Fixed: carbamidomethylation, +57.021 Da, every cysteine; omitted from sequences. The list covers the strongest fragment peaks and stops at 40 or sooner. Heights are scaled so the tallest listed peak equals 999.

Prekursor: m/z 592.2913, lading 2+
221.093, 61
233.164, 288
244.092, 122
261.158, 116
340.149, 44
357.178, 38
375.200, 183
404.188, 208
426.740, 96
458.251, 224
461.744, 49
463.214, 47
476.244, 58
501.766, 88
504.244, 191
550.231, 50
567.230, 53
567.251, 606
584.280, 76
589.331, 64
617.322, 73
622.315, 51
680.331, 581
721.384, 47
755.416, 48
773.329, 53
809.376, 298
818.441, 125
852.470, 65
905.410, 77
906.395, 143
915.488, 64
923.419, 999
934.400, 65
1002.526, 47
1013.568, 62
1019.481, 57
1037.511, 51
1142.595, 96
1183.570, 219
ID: FLNELYNDR (confidence 99%)
PTMs: none | Elemental formula: C53H78N14O17 | Precursor error: +0.9 ppm | Matched intensity: 73% | Cleavages seen: 5 of 8 | Neutral mass: 1182.568 Da | Residues whose order the peaks leave open: F1-L2, N7-R9
Fragment assignments: a2 (233.164), internal NE (244.092), b2 (261.158), internal LNE (357.178), b3 (375.200), y3 (404.188), b4 (504.244), y4-17 (550.231), y4 (567.251), a5 (589.331), b5 (617.322), y5 (680.331), y6 (809.376), y7-18 (905.410), y7-17 (906.395), y7 (923.419), y8-17 (1019.481), precursor (1183.570)

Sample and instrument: Source organism: Saccharomyces cerevisiae. Sample conditions: strain: BY4741; material: isolated vacuoles; genotype: wild type; time: stationary phase. Proteolysis: trypsin.